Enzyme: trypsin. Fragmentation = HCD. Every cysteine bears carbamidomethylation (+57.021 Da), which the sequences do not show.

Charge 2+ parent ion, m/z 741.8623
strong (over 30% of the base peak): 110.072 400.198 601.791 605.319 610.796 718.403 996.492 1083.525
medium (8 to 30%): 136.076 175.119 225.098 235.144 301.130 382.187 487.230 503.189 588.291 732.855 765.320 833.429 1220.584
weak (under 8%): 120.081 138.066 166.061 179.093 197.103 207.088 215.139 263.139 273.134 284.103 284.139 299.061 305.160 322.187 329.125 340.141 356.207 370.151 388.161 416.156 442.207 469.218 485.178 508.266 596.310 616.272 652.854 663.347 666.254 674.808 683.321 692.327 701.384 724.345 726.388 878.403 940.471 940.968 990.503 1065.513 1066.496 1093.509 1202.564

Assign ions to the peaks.
175.119 -> y1+ +R, 322.187 -> y2+ +F, 508.266 -> y3+ +W, 605.319 -> y4+ +P, 718.403 -> y5+ +L, 833.429 -> y6+ +D, 996.492 -> y7+ +Y, 1083.525 -> y8+ +S, 1220.584 -> y9+ +H, 610.796 -> y9++, 692.327 -> y10++ +Y, 263.139 -> b2+ +VY, 400.198 -> b3+ +H, 487.230 -> b4+ +S, 765.320 -> b6+ +YD, 878.403 -> b7+ +L, 305.160 -> y2-NH3+, 588.291 -> y4-NH3+, 1065.513 -> y8-H2O+, 1066.496 -> y8-NH3+, 1202.564 -> y9-H2O+, 601.791 -> y9-H2O++, 683.321 -> y10-H2O++, 382.187 -> b3-H2O+, 469.218 -> b4-H2O+, 235.144 -> a2+, 732.855 -> precursor-H2O++, 197.103 -> internal HS-CO, 207.088 -> internal HS-H2O, 225.098 -> internal HS, 273.134 -> internal YH-CO, 284.139 -> internal PW, 301.130 -> internal YH, 370.151 -> internal YHS-H2O, 388.161 -> internal YHS, 503.189 -> internal HSYD, 110.072 -> immonium H, 120.081 -> immonium F, 136.076 -> immonium Y

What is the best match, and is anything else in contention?
VYHSYDLPWFR
Conf.: 0.99

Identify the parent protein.
Phosphatidate cytidylyltransferase 1 (CDS1, Q92903), residues 133 to 143 (other genes whose proteins hold it: 1).

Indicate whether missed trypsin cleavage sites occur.
None.